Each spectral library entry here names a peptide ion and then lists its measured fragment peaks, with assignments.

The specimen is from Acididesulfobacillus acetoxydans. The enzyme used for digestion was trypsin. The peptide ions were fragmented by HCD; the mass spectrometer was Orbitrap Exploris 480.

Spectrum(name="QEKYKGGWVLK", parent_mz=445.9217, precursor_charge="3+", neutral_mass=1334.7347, mz=[440.247, 129.103, 147.113, 439.917, 130.087, 516.273, 530.278, 529.776, 659.390, 436.722, 515.779, 260.199, 130.066, 480.241, 136.076, 520.263, 330.183, 466.741, 110.072, 159.093, 548.305, 480.736, 660.382, 185.167, 197.130, 532.244, 679.383, 101.072, 572.323, 632.339, 115.087, 960.464, 400.200, 1059.532, 129.067, 175.121, 120.082, 240.099, 215.139, 434.573, 586.821, 602.369, 649.369, 213.161, 235.120, 212.104, 475.780, 539.824, 680.375, 213.088, 494.310, 514.239, 187.146, 507.273, 572.816, 330.678, 129.115, 564.288, 586.314, 435.239, 521.258, 102.056, 419.214, 359.267], intensity=[100, 78, 42, 39, 33, 32, 23, 23, 21, 16, 15, 15, 15, 15, 14, 14, 12, 11, 11, 11, 11, 11, 10, 10, 9, 9, 9, 8, 8, 7, 7, 7, 7, 7, 6, 6, 6, 6, 6, 6, 6, 6, 6, 5, 5, 5, 5, 5, 5, 5, 5, 5, 5, 5, 5, 5, 5, 5, 4, 4, 4, 4, 4, 4], assignment=["parent-NH3^3", "y1-H2O", "y1", "parent-H2O^3", "y1-NH3", "", "b9-H2O^2+i", "b9-H2O^2", "y6", "", "", "y2", "", "b8-H2O^2", "Imm-Y", "", "b5-H2O^2", "", "", "Imm-W", "", "b8-NH3^2", "", "int(VL-CO)", "", "b4-NH3", "", "a1", "", "", "", "b8-NH3", "int(GGWV)", "b9-NH3", "", "", "", "b2-H2O", "", "", "", "y5", "", "int(VL)", "", "", "y8^2", "y9^2", "", "", "", "", "", "", "", "b5-NH3^2", "", "", "b10-H2O^2", "", "", "Imm-E", "", "y3"])
Probability: 0.99

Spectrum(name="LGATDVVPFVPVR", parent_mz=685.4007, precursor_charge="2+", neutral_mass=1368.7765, mz=[714.433, 921.999, 857.952, 129.103, 813.504, 187.145, 615.003, 817.393, 120.081, 793.427, 171.114, 1171.550, 912.576, 793.919, 1170.540, 728.908, 371.243, 1027.604, 615.336, 609.325, 913.497, 200.141, 849.434, 175.120, 242.151, 1128.647, 729.400, 458.228, 110.072, 656.361, 534.269, 444.212, 652.694, 1023.477, 557.297, 101.072, 848.946, 539.285, 345.142, 215.141, 678.341, 529.299, 779.408, 680.378, 662.323, 426.202, 440.215, 784.418, 136.077, 525.271, 422.207, 908.455, 930.514, 680.704, 617.380, 316.152, 354.217, 915.439, 958.949, 609.660, 325.190, 638.350, 650.333, 878.977], intensity=[100, 76, 63, 54, 30, 29, 21, 17, 16, 16, 15, 14, 13, 13, 12, 12, 11, 11, 11, 9, 9, 8, 8, 8, 8, 7, 7, 7, 6, 6, 6, 6, 6, 6, 6, 6, 5, 5, 5, 5, 5, 5, 5, 5, 5, 5, 5, 4, 4, 4, 4, 4, 4, 4, 4, 4, 4, 4, 4, 4, 4, 4, 4, 4], assignment=["y6", "", "", "", "y7", "", "", "", "Imm-F", "", "b2", "", "y8", "", "", "", "y3", "y9", "", "", "", "", "", "y1", "b3", "y10", "", "b5", "", "b7", "", "", "", "", "b6", "", "", "b6-H2O", "int(GATD)", "", "", "a6", "", "", "", "", "b5-H2O", "", "", "", "", "", "", "", "y5", "int(TDV)", "y3-NH3", "", "", "", "b4-H2O", "b7-H2O", "", ""])
Probability: 0.99

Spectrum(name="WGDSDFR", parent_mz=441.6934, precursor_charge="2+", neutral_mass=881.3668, mz=[136.076, 110.072, 129.103, 175.120, 322.191, 170.061, 159.093, 696.300, 427.245, 782.419, 596.301, 811.410, 491.245, 143.119, 304.164, 316.211, 251.153, 595.298, 147.115, 540.324, 223.157, 399.247, 301.132, 130.087, 674.345, 104.054, 531.782, 299.186, 102.055, 540.792, 183.113, 524.245, 412.211, 561.264, 512.330, 433.202, 360.215, 544.238, 197.130, 483.310, 112.088, 437.482, 115.087, 120.081, 132.082, 397.703, 454.210, 110.235, 112.115], intensity=[100, 75, 60, 54, 53, 50, 45, 45, 45, 38, 29, 28, 24, 24, 23, 23, 23, 21, 20, 19, 19, 19, 18, 18, 18, 17, 17, 15, 15, 15, 15, 14, 14, 14, 14, 13, 13, 13, 13, 13, 13, 13, 12, 12, 12, 11, 11, 11, 9], assignment=["", "", "", "y1", "y2", "", "Imm-W", "y6", "", "", "", "", "", "", "", "", "", "", "", "", "", "", "", "", "", "", "", "", "", "", "", "y4", "", "", "", "", "", "", "", "", "Imm-R-NH3", "", "", "Imm-F", "", "", "", "", ""])
Probability: 0.95